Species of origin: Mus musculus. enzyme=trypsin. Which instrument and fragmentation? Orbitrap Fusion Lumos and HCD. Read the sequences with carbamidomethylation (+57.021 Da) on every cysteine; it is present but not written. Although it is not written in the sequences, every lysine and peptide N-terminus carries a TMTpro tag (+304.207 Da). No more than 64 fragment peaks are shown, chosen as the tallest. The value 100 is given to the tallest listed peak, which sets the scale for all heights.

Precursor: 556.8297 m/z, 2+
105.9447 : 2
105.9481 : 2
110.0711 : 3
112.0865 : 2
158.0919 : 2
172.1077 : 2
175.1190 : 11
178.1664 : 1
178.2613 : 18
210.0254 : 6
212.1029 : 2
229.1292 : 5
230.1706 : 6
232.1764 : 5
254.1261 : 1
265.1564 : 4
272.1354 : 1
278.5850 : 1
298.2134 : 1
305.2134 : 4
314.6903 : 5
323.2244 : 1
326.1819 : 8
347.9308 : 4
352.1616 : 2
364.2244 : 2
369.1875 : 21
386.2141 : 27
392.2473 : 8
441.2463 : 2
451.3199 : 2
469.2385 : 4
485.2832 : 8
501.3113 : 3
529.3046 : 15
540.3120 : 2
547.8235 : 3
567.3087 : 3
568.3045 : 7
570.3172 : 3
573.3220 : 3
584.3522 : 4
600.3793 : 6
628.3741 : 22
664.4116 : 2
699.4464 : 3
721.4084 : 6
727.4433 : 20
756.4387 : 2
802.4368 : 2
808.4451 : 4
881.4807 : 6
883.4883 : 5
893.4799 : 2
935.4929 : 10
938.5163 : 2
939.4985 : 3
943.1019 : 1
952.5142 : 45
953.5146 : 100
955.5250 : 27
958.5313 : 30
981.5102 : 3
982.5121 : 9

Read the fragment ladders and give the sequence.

Given a precursor m/z of 556.8297 and a charge of 2+, the neutral mass equals 1111.645 Da.

y series | from C-terminus | start H2O + H+ (19.018):
y1 175.1190: +156.1012 = R
y? 386.2141: +211.0951 = maybe N + P; order not shown
y? 485.2832: +99.0691 = V
y? 584.3522: +99.0690 = V
y? 721.4084: +137.0562 = H
From the last y ion to the intact peptide (MH+): 391.24 = S with the terminal +304.21

b ions read from the N-terminal end; the starting point is a proton (1.007):
b1 392.2473: +391.2400 = S with the terminal +304.21
b2 529.3046: +137.0573 = H
b3 628.3741: +99.0695 = V
b4 727.4433: +99.0692 = V

These steps get as far as SHVV<gap 211.0951>R, leaving the gaps open.

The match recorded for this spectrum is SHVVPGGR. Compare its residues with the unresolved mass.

- PGG: calculated 211.096, observed 211.0951
Whole peptide: calculated 1111.642 Da, measured 1111.645.

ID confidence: secure, 99%
Fragment ions: 175.1190 -> y1, 386.2141 -> y4, 485.2832 -> y5, 584.3522 -> y6, 721.4084 -> y7, 392.2473 -> b1, 529.3046 -> b2, 628.3741 -> b3, 727.4433 -> b4, 364.2244 -> b4 2+, 158.0919 -> y1-NH3, 272.1354 -> y3-NH3, 369.1875 -> y4-NH3, 501.3113 -> a2, 600.3793 -> a3, 699.4464 -> a4, 547.8235 -> p-H2O 2+, 212.1029 -> internal PGG, 110.0711 -> imm. H, 112.0865 -> imm. R-NH3, 305.2134 -> whole tag